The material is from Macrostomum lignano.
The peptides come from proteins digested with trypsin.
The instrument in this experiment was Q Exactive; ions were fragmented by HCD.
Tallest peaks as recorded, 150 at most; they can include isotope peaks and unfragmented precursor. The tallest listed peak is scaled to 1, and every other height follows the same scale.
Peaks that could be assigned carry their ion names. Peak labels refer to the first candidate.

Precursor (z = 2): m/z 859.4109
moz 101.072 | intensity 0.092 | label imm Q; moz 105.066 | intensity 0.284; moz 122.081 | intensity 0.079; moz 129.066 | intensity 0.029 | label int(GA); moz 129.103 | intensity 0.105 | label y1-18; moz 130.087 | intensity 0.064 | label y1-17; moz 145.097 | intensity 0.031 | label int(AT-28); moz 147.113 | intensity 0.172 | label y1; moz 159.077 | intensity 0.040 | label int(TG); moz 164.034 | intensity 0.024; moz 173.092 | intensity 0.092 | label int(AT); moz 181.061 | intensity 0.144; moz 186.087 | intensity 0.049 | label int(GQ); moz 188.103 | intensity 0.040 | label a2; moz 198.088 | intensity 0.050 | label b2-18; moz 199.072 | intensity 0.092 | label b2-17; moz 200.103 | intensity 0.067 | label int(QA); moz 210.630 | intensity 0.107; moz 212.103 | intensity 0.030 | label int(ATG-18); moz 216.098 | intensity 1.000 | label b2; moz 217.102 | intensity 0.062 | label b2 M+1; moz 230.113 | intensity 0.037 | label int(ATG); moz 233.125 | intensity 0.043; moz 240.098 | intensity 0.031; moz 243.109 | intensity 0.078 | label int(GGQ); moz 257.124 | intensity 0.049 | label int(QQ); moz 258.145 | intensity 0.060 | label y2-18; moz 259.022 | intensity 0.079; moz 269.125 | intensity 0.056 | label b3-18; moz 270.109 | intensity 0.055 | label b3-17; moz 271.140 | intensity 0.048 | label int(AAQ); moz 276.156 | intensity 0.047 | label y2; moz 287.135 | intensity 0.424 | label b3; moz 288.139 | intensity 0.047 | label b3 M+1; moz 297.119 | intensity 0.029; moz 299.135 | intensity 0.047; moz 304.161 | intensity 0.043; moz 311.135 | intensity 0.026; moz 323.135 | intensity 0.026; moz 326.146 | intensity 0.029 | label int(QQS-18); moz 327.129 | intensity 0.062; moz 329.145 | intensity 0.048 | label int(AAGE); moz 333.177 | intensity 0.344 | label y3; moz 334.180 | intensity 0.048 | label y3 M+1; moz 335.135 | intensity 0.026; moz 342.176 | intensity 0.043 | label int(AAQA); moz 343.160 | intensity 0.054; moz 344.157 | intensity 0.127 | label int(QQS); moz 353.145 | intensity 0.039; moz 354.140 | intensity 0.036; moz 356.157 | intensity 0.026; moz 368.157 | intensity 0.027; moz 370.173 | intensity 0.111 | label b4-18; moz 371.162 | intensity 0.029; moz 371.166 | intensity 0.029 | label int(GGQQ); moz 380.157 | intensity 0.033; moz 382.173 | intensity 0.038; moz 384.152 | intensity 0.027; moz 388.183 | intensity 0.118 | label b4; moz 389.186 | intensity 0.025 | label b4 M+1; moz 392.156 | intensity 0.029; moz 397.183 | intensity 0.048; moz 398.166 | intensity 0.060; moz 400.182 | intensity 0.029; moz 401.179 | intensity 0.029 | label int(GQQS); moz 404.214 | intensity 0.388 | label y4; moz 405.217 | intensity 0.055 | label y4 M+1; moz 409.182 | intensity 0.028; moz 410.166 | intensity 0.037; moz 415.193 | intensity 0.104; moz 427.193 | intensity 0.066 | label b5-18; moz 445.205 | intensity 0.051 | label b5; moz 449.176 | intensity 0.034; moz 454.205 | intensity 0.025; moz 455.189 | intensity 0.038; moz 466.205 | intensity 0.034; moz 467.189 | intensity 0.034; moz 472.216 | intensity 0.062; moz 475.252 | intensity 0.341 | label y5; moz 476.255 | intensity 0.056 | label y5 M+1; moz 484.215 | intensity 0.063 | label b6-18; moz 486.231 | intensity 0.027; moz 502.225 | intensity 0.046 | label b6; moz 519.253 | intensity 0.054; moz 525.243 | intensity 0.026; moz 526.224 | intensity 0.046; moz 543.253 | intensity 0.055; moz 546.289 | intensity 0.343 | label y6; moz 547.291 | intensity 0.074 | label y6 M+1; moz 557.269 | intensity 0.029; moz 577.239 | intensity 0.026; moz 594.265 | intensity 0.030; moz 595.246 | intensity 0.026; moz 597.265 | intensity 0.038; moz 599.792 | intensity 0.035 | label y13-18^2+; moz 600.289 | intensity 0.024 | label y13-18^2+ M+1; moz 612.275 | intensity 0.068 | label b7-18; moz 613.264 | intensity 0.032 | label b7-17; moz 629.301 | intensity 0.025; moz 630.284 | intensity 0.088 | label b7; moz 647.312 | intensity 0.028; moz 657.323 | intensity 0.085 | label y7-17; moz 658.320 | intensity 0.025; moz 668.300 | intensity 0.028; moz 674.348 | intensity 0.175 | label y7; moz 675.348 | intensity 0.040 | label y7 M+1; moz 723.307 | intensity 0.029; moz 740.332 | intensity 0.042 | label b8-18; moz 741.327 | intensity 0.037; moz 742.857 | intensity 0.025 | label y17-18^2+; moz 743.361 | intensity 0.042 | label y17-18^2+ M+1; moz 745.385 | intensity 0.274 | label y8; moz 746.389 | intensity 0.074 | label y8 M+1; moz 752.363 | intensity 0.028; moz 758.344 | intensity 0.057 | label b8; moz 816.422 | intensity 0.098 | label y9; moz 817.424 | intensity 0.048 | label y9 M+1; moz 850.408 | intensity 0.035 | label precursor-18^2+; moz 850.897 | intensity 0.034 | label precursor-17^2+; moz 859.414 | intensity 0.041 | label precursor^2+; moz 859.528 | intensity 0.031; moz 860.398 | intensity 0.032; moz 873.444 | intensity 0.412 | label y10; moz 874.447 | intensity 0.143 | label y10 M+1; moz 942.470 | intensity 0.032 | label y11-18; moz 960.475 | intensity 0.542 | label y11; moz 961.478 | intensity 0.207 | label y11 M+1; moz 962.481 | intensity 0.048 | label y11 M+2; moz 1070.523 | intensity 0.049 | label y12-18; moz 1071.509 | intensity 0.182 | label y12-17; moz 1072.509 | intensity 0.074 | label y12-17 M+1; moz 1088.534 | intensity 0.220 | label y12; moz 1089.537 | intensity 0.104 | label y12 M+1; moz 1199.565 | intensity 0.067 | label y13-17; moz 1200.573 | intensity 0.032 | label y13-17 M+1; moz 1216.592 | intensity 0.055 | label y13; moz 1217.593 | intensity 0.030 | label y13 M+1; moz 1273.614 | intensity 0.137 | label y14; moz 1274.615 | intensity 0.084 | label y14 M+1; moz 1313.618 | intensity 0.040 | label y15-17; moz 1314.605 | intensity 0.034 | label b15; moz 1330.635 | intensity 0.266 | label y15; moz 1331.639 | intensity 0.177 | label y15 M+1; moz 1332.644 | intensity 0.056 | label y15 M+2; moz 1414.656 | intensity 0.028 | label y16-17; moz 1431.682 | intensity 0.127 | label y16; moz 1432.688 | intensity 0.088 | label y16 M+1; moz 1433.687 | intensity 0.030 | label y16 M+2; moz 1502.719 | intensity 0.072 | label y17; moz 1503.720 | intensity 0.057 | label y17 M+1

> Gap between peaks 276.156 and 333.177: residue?
Subtraction gives 57.021, which matches the residue mass of glycine (G) (57.021).

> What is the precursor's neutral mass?
M = (m/z − 1.00728) × 2 = 1716.807 Da.

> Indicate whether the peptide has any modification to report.
None.

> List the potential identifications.
SQATGGQQSGAAQAAAGEK, probability 99%

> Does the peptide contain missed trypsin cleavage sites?
No missed sites.

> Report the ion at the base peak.
At m/z 216.098 the ion is b2, which denotes the first 2 residues (SQ), charge 1+.

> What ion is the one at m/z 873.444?
You are looking at y10 at m/z 873.444, which corresponds to the last 10 residues (GAAQAAAGEK), charge 1+.

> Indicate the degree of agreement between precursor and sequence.
+2.6 ppm, based on a calculated m/z of 859.4086.